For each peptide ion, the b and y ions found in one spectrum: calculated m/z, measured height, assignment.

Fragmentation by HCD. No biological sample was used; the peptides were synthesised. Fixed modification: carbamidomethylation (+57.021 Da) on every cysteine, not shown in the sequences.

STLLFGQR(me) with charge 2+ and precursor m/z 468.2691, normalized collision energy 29
mz[189.087]=0.17 b2
mz[189.135]=0.07 y1
mz[261.145]=0.01 y4²⁺
mz[302.171]=0.17 b3
mz[317.193]=0.02 y2
mz[317.687]=0.02 y5²⁺
mz[374.215]=0.33 y3
mz[415.255]=0.04 b4
mz[521.283]=1.00 y4
mz[634.367]=0.65 y5
mz[747.451]=0.35 y6

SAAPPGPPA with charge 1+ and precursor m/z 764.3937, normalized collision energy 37
mz[159.076]=0.04 b2
mz[187.108]=0.15 y2
mz[230.114]=0.05 b3
mz[284.160]=0.62 y3
mz[327.166]=0.02 b4
mz[341.182]=0.08 y4
mz[438.235]=0.28 y5
mz[481.241]=0.02 b6
mz[535.287]=1.00 y6
mz[606.325]=0.01 y7

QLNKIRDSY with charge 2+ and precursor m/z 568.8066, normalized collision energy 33
mz[182.081]=0.13 y1
mz[242.150]=0.09 b2
mz[269.113]=0.08 y2
mz[356.193]=0.02 b3
mz[377.240]=0.04 b6²⁺
mz[391.214]=0.09 y6²⁺
mz[434.754]=0.03 b7²⁺
mz[448.235]=0.15 y7²⁺
mz[478.270]=0.26 b8²⁺
mz[504.777]=0.09 y8²⁺
mz[540.241]=0.46 y4
mz[653.325]=0.68 y5
mz[781.420]=0.35 y6
mz[895.463]=1.00 y7
mz[1008.547]=0.11 y8